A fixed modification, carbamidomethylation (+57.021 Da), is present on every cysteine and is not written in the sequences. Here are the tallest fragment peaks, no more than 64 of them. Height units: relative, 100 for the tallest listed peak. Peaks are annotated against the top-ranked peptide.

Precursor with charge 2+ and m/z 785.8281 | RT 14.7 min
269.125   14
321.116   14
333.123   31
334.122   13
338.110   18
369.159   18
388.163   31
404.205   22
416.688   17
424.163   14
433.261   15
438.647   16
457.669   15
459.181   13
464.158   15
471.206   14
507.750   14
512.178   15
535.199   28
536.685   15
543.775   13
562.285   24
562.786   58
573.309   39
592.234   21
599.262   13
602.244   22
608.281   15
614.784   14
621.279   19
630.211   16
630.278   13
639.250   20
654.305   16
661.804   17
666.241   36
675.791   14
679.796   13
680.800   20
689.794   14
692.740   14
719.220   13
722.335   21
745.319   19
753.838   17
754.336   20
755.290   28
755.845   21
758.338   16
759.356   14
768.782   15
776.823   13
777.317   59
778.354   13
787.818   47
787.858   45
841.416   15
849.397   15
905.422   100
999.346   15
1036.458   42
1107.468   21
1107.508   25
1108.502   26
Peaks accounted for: b3-64 = 269.125, b3 = 333.123, internal MAM = 334.122, internal GQMA = 388.163, b4 = 464.158, b5 = 535.199, y5 = 573.309, b6-64 = 602.244, b6 = 666.241, precursor-18^2+ = 776.823, precursor-17^2+ = 777.317, y9 = 905.422, y10 = 1036.458, y11 = 1107.508, y11 M+1 = 1108.502
Match: M[Oxidation]GQMAMGGAM[Oxidation]GINNR
Confidence: 80%
Other possibilities: MGQM[Oxidation]AMGGAM[Oxidation]GINNR 10%
Localization is not certain.
Protein's organism: Homo sapiens; Observed mass: 1569.642 Da

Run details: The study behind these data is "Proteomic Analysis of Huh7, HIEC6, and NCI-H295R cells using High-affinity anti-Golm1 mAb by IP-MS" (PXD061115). The material is from Homo sapiens. The sample: strain: HIEC-6; treatment: control IgG pull-down; extract: immunoprecipitation. Enzyme used for proteolysis: trypsin. Measurements were performed with Bruker Daltonics timsTOF series as the instrument.